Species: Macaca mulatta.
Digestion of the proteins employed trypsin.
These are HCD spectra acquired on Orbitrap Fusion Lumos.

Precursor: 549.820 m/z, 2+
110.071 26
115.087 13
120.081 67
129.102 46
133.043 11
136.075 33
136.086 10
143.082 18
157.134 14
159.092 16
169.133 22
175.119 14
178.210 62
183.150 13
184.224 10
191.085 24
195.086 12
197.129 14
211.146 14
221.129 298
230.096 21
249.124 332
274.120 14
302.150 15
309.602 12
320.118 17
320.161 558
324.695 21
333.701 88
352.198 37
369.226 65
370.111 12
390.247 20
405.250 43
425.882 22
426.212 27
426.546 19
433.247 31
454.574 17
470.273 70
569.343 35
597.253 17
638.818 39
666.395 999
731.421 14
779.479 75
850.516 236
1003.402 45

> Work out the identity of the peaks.
ion	m/z
Imm-F	120.081
int. PV-CO	169.133
y1	175.119
int. LP-CO	183.150
int. PV	197.129
int. LP	211.146
a2	221.129
b2	249.124
b3-H2O	302.150
b3	320.161
y6-H2O++	324.695
y6++	333.701
y3-NH3	352.198
y3	369.226
y7++	390.247
a4	405.250
b4	433.247
y4	470.273
y5	569.343
y6	666.395
y7	779.479
y8	850.516

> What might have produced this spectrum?
TFALPVTPPR - high, 99%

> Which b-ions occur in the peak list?
b2, b3 and b4.

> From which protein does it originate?
Intercellular adhesion molecule 3 (EGK_10096, G7NL00), residues 215 to 224 (shared; other genes: 2).

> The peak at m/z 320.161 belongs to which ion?
Peak at m/z 320.161, assigned b3: the first 3 residues (TFA), charge 1+.